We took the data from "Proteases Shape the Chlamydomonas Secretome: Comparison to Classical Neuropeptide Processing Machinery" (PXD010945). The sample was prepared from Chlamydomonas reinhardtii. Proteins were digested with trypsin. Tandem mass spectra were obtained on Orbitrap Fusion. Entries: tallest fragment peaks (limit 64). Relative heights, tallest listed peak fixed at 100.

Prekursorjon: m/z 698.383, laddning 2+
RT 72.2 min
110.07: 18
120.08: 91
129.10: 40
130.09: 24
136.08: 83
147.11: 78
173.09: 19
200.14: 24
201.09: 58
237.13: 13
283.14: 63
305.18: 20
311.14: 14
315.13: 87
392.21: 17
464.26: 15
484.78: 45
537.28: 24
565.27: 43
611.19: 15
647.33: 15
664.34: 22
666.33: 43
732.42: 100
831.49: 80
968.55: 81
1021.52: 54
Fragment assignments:
mz,ion
147.11,y1 +K
305.18,y3 +GT
392.21,y4 +S
732.42,y7 +LNL
831.49,y8 +V
968.55,y9 +H
484.78,y9(2+)
201.09,b2 +AE
315.13,b3 +N
565.27,b5 +LH
664.34,b6 +V
129.10,y1-H2O
130.09,y1-NH3
173.09,a2
537.28,a5
237.13,int(HV)
110.07,immonium H
Possible sequences:
* AENLHVLNLSGTK (99%)
Modifications: none | Chemical formula: C60H102N18O20 | Monoisotopic mass: 1394.7518 Da | Bonds covered: 8 of 12 | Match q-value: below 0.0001 | Neutral mass: 1394.751 Da | Stretches of unproven order: A1-E2, L7-L9, G11-T12